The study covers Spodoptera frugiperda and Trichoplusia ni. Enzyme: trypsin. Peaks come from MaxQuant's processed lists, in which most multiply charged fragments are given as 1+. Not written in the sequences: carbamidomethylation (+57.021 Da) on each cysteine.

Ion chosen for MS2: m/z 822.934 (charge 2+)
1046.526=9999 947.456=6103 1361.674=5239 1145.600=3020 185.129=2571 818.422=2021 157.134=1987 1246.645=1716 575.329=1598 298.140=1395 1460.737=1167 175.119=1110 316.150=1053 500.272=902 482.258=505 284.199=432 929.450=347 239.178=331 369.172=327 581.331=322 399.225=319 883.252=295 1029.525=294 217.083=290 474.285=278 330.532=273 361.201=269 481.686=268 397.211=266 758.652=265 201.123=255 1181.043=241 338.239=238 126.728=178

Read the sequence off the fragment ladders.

Taking the precursor at m/z 822.934 with its charge of 2+, we get a neutral mass of 1643.853 Da.

For the y series, read from the C-terminus and start from water plus a proton (19.018):
y1 175.119: +156.101 = R
y2 361.201: +186.082 = W
y3 474.285: +113.084 = L/I
y4 575.329: +101.044 = T
y6 818.422: +243.093 = possibly D + Q, or E + N, or G + W
y7 947.456: +129.034 = E
y8 1046.526: +99.070 = V
y9 1145.600: +99.074 = V
y10 1246.645: +101.045 = T
y11 1361.674: +115.029 = D
y12 1460.737: +99.063 = V
Between the last y ion and the whole peptide (MH+): 184.12 = possibly A + L/I

The b-ion series, read from the N-terminus, with a start of 1.007 (one proton):
b2 185.129: +184.122 = possibly A + L/I
b3 284.199: +99.070 = V
b4 399.225: +115.026 = D
b5 500.272: +101.047 = T

Combined: (184.122 Da)VDTVVE(243.093 Da)TLWR. These steps give only the mass of each gap. Read L as L or I.

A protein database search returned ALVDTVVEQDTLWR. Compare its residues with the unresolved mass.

- AL: calculated 184.121, observed 184.122
- QD: calculated 243.086, observed 243.093
Peptide mass: 1643.852 Da (calculated).

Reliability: 99%
Assigned peaks: 157.13 a2 | 175.12 y1 | 185.13 b2 | 201.12 internal TV | 217.08 internal DT | 284.20 b3 | 298.14 internal VDT-H2O | 316.15 internal VDT | 361.20 y2 | 399.23 b4 | 474.29 y3 | 482.26 b5-H2O | 500.27 b5 | 575.33 y4 | 581.33 b6-H2O | 818.42 y6 | 929.45 y7-H2O | 947.46 y7 | 1046.53 y8 | 1145.60 y9 | 1246.65 y10 | 1361.67 y11 | 1460.74 y12